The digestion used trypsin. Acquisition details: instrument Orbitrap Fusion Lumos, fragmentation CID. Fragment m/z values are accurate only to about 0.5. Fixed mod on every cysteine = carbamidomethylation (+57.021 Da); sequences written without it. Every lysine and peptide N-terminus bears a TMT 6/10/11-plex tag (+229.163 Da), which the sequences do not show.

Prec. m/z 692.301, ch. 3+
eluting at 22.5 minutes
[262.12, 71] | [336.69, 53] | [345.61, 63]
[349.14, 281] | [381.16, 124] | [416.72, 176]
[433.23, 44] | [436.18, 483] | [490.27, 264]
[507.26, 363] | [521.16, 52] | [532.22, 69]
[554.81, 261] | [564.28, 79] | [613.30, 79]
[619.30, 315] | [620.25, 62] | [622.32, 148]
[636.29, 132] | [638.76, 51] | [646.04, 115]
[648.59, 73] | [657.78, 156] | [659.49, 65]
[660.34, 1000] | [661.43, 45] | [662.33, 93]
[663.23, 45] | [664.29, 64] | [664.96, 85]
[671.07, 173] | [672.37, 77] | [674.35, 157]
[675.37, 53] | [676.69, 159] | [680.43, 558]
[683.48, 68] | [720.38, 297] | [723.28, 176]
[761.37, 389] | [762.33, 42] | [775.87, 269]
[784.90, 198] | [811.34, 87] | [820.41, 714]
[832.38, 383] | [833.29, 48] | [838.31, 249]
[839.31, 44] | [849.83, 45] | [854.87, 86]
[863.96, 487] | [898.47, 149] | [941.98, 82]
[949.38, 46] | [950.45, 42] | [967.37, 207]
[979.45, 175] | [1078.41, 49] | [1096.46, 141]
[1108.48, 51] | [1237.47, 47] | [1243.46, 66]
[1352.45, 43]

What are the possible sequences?
AACSAAAM(+15.99)EEDSEASSSR (confidence 99%)

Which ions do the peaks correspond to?
- 262.12: y2
- 349.14: y3
- 381.16: b6²⁺
- 416.72: b7²⁺
- 436.18: y4
- 490.27: y5-NH3 or b8²⁺
- 507.26: y5
- 532.22: b3
- 554.81: b9²⁺
- 613.30: y11-H2O²⁺
- 619.30: b4 or b10²⁺
- 622.32: y11²⁺
- 636.29: y6
- 657.78: y12²⁺
- 662.33: a5
- 672.37: b5-H2O
- 676.69: b11²⁺
- 720.38: b12²⁺
- 723.28: y7
- 761.37: b6
- 762.33: b6 isotope
- 775.87: b13-H2O²⁺
- 784.90: b13²⁺
- 811.34: b14-H2O²⁺
- 820.41: b14²⁺
- 832.38: b7
- 833.29: b7 isotope
- 838.31: y8
- 839.31: y8 isotope
- 854.87: b15-H2O²⁺
- 863.96: b15²⁺
- 898.47: b16-H2O²⁺
- 941.98: b17-H2O²⁺
- 949.38: y9-H2O
- 967.37: y9
- 979.45: b8
- 1078.41: y10-H2O
- 1096.46: y10
- 1108.48: b9
- 1237.47: b10
- 1243.46: y11
- 1352.45: b11

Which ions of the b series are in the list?
b3, b6, b7, b8, b9, b10, b11, b12, b13, b14 and b15.

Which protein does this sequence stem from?
Ubiquitin-protein ligase E3A (UBE3A, Q05086), residues 196 to 213.

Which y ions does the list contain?
y2, y3, y4, y5, y6, y7, y8, y9, y10, y11 and y12.

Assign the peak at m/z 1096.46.
m/z 1096.46 = y10; the last 10 residues (EEDSEASSSR), charge 1+.